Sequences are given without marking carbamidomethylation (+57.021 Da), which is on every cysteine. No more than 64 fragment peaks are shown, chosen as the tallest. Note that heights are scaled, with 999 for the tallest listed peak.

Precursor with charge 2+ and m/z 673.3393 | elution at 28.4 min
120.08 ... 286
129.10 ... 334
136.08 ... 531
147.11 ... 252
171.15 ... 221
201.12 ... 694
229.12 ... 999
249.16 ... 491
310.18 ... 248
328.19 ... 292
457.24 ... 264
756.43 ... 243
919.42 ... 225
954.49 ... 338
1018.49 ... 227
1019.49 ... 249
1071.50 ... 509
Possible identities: {"DLVVDM[Oxidation]SIFYK": "99%"}
Mods: oxidation on M6
Chemical formula: C62H96N12O19S
Calculated mass: 1344.6635 Da
Precursor mass error: +0.4 ppm
Explained intensity: 77%
Bonds covered: 6 of 10
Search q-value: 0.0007
Assigned peaks: immonium F (120.08); y1-H2O+ (129.10); immonium Y (136.08); y1+ (147.11); a2+ (201.12); b2+ (229.12); y2+ (310.18); b3+ (328.19); y3+ (457.24); y7+ (919.42); y8-CH4SO+ (954.49); y8+ (1018.49); y8+ 13C (1019.49)

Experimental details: Conditions of this sample: material: biological traces on historical clothing; extract: SDS-PAGE single band, trypsin digest. Digest: trypsin. The instrument in this experiment was Orbitrap Astral.